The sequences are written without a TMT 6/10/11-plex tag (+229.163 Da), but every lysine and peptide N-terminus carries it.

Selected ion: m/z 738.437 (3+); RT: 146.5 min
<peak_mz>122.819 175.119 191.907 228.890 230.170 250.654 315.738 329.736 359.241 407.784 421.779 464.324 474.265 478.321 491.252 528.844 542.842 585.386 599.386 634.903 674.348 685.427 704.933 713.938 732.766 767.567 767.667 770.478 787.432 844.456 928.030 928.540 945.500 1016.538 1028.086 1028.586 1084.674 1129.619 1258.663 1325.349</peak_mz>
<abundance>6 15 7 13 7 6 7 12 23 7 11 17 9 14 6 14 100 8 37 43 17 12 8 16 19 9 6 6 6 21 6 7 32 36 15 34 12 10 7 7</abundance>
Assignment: KAPSLEIATGLAEDALR 99%
Mods: only the fixed ones | Chemical formula: C92[13C]8H171N23[15N]2O30 | Monoisotopic mass: 2212.2833 Da | Bonds covered: 12 of 16 | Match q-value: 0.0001 | Precursor neutral mass: 2212.289 Da | Residues the ladder does not order: K1-A2, P3-S4, A12-E13, A15-L16
Fragment assignments: 175.119 y1, 359.241 y3, 474.265 y4, 674.348 y6, 787.432 y7, 844.456 y8, 945.500 y9, 1016.538 y10, 1129.619 y11, 1258.663 y12, 329.736 b2(2+), 421.779 b4(2+), 478.321 b5(2+), 1084.674 b6, 542.842 b6(2+), 599.386 b7(2+), 634.903 b8(2+), 685.427 b9(2+), 713.938 b10(2+), 770.478 b11(2+), 928.030 b14(2+), 704.933 b10-H2O(2+), 732.766 prec-NH3(3+), 230.170 tag ion, 928.540 b14(2+) isotope

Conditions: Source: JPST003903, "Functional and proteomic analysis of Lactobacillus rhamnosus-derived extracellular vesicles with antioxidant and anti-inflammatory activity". Species: Lacticaseibacillus rhamnosus. Sample details: strain: BS-Pro-8 (KCTC 15876BP); material: bacterial vesicles (extracellular vesicles and cell-derived vesicles, pooled); method: TMT 6-plex, nano-LC C18, Orbitrap Exploris 480; tmt channels: extracellular vesicles and cell-derived vesicles. Protease: trypsin. Fragmentation mode: HCD.